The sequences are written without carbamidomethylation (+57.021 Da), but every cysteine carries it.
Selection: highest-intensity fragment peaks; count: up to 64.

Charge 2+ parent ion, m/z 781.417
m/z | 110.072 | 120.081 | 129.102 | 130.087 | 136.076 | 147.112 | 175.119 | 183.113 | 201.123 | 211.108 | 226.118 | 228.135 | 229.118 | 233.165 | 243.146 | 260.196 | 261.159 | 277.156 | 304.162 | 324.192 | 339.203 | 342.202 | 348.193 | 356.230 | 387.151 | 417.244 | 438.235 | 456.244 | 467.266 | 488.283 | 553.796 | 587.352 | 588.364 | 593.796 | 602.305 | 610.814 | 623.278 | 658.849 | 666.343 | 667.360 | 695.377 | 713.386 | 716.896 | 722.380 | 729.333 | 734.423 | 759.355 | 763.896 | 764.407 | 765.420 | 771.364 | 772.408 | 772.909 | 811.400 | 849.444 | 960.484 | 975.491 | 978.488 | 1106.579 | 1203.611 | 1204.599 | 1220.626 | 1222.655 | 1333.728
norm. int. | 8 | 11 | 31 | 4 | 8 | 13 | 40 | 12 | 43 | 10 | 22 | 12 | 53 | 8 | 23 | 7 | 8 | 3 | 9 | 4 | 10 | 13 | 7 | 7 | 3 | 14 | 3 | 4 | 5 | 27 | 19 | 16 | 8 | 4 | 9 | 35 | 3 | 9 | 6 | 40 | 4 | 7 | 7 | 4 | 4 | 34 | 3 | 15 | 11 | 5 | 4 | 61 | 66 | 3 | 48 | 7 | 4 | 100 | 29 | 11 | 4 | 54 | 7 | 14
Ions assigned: 120.081 (immonium F), 175.119 (y_1), 201.123 (a_2), 211.108 (b_2-H2O), 228.135 (internal-IN), 229.118 (b_2), 243.146 (internal-NK), 304.162 (y_2), 324.192 (b_3-H2O), 342.202 (b_3), 348.193 (b_6-H2O(2+)), 356.230 (internal-INK), 417.244 (y_3), 438.235 (b_4-H2O), 456.244 (b_4), 488.283 (y_4), 553.796 (y_9(2+)), 587.352 (y_5), 602.305 (y_10-NH3(2+)), 610.814 (y_10(2+)), 658.849 (y_11-NH3(2+)), 667.360 (y_11(2+)), 695.377 (b_6-H2O), 713.386 (b_6), 716.896 (y_12(2+)), 734.423 (y_6), 772.408 (p-H2O(2+)), 772.909 (p-NH3(2+)), 849.444 (y_7), 960.484 (y_8-H2O), 975.491 (b_8), 978.488 (y_8), 1106.579 (y_9), 1203.611 (y_10-NH3), 1220.626 (y_10), 1333.728 (y_11)
Best candidate: EVINKEDFVALER [almost certain, 99%]
Modifications: none; Molecular formula: C69H112N18O23; Calculated mass: 1560.8148 Da; Intensity explained: 79%; Protein's organism: Homo sapiens; Residues whose order the peaks leave open: none

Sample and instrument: The sample derives from Homo sapiens. Sample details: material: peripheral blood mononuclear cell nuclear extract; treatment: none (nuclear proteome); extract: nuclear extract, FASP digest; method: label-free, SAX fractionation; fraction: SAX pH 8. The peptides result from digestion with trypsin. How were the ions fragmented? By HCD.